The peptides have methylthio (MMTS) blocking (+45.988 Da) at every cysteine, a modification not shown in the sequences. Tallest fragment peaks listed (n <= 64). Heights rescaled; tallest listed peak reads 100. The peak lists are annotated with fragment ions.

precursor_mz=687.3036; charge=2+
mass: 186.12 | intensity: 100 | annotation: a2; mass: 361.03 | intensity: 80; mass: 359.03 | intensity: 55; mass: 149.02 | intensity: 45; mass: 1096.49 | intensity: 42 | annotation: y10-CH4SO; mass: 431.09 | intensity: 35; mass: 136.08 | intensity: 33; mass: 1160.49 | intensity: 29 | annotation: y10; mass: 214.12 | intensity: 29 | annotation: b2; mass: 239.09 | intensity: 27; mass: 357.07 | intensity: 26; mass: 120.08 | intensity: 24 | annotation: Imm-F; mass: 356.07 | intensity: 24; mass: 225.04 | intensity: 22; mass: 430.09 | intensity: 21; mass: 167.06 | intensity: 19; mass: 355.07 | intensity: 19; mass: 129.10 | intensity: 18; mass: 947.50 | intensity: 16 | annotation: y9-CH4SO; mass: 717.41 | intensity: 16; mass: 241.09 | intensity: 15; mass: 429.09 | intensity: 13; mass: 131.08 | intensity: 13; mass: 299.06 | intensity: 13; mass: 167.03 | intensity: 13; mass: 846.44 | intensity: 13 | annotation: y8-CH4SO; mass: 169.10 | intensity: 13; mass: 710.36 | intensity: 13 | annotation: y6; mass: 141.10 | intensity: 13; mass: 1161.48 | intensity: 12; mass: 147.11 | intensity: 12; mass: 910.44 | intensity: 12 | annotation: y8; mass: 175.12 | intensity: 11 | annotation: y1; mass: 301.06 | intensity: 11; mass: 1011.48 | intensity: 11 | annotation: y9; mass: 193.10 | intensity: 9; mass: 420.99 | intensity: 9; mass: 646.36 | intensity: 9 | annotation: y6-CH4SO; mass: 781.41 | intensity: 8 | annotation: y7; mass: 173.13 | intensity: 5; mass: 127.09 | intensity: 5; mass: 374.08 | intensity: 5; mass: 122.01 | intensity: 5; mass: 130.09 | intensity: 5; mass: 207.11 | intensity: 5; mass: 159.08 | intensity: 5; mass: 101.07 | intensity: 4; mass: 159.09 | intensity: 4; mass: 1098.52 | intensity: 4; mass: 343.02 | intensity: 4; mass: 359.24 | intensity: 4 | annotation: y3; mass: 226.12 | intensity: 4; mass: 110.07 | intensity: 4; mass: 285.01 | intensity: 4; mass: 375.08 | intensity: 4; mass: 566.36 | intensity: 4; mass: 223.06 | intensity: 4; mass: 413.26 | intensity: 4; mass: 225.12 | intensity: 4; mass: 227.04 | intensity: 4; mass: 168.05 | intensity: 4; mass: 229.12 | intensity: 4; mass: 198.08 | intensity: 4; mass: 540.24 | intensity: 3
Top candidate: NVCTEAGM[Oxidation]FAIR, 99%
PTMs: oxidation on M8 | Precursor error: -0.8 ppm | Explained intensity: 32% | Observed mass: 1372.593 Da

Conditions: Source species: Homo sapiens. The study identifies PHF3 as a reader of the phosphorylated RNA polymerase II C-terminal domain and a regulator of transcription and mRNA stability. This dataset maps the PHF3 interactome: FLAG-tagged PHF3 was transiently expressed in HEK293T cells and immunoprecipitated with anti-FLAG beads, with empty-vector immunoprecipitations as controls, across several independent experiments. The sample: strain: HEK293T; material: cells (anti-FLAG immunoprecipitate); treatment: empty vector control; time: 48 h after transfection; extract: glycine eluate, trypsin digest. The digest was prepared with trypsin. Tandem mass spectra were obtained on Q Exactive by means of HCD fragmentation.